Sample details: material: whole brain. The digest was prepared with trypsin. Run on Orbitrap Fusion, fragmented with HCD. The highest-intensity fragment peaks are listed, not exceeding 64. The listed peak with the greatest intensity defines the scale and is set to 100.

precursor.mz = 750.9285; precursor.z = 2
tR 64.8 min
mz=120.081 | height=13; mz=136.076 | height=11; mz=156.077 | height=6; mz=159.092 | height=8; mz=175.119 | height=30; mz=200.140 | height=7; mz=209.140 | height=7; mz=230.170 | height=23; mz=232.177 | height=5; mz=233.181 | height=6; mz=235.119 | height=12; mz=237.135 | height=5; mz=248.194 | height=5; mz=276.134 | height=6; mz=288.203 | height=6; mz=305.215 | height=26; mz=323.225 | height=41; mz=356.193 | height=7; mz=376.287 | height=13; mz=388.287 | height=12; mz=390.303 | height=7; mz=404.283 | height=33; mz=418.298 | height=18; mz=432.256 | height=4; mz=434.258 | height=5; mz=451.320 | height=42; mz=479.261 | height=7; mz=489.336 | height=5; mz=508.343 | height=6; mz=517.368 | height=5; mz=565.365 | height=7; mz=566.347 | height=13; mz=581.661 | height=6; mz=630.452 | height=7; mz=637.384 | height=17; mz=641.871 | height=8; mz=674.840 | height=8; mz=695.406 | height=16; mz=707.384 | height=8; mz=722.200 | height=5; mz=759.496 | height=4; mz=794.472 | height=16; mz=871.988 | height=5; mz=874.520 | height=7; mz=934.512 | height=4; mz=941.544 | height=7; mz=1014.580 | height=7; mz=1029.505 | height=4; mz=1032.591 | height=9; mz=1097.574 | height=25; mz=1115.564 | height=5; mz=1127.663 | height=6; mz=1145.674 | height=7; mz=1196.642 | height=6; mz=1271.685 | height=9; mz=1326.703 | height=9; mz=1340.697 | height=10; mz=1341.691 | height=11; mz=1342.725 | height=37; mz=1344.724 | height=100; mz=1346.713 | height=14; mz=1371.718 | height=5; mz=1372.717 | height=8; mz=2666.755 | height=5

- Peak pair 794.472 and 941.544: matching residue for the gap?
  Delta = 147.072; match: phenylalanine (F) (residue mass 147.068).

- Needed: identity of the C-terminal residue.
  Residue: arginine (R).

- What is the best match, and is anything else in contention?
  (tmtpro)-VYQVFQSVAR
P(correct): 0.99

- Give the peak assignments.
  immonium F at 120.081 | immonium Y at 136.076 | y1+ at 175.119 | cleaved tag at 305.215 | a1+ at 376.287 | b1+ at 404.283 | y4+ at 432.256 | b3+ at 695.406 | y6+ at 707.384 | b4+ at 794.472 | y8+ at 934.512 | b5+ at 941.544 | y9+ at 1097.574

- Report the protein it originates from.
  2-methoxy-6-polyprenyl-1,4-benzoquinol methylase, mitochondrial (Coq5, Q4G064), residues 68 to 77 (other genes whose proteins hold it: 1).